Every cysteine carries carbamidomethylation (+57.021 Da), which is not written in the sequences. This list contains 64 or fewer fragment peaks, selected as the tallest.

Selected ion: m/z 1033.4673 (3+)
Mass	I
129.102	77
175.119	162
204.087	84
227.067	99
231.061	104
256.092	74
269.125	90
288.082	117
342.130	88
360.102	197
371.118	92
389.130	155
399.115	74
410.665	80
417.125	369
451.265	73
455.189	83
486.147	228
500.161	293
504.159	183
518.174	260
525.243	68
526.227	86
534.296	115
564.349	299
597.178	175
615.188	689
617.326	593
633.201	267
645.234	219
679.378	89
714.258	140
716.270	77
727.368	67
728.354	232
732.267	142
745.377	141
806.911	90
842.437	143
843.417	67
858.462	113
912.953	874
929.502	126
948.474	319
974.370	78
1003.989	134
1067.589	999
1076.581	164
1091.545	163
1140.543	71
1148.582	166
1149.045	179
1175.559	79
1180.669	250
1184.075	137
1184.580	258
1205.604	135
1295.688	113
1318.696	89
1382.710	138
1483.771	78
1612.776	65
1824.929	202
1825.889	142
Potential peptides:
1. (+42.01)-SDDGTDVANGTQAPDETSDIPKYDLYIR, 90%
PTMs: acetylation on the N-terminus | Chemical formula: C131H200N34O53 | Theoretical neutral mass: 3097.4000 Da | Matched intensity: 73% | Bond coverage: 20 of 27 | Neutral mass: 3097.380 Da
Assigned peaks:
1067.589: y8
912.953: y15++
615.188: b6-H2O
617.326: PKYDL internal
417.125: b4
948.474: y16++
564.349: y4
500.161: b5-H2O
633.201: b6
518.174: b5
1184.580: y21++ M+1
1180.669: y9
645.234: PDETSD internal
1824.929: y15
360.102: b3
1091.545: y19++
175.119: y1
389.130: a4
842.437: y6
732.267: b7
714.258: b7-H2O
1382.710: y11
1184.075: y21++
1003.989: y17-NH3++
288.082: DDG internal
534.296: y8++
1295.688: y10
231.061: DD internal
227.067: b2-H2O
806.911: y13++
679.378: y5
342.130: PDE internal
1175.559: y21-NH3++
1483.771: y12
974.370: b10
399.115: b4-H2O
451.265: y3

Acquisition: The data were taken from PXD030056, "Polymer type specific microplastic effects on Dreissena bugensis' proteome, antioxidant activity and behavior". Derived from Dreissena rostriformis bugensis. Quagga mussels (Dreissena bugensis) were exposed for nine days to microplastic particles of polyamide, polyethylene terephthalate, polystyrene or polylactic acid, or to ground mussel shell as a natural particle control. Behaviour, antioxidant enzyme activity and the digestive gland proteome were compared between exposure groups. Experimental condition: material: digestive gland. The enzyme used for digestion was trypsin. Spectrometer: Q Exactive HF-X.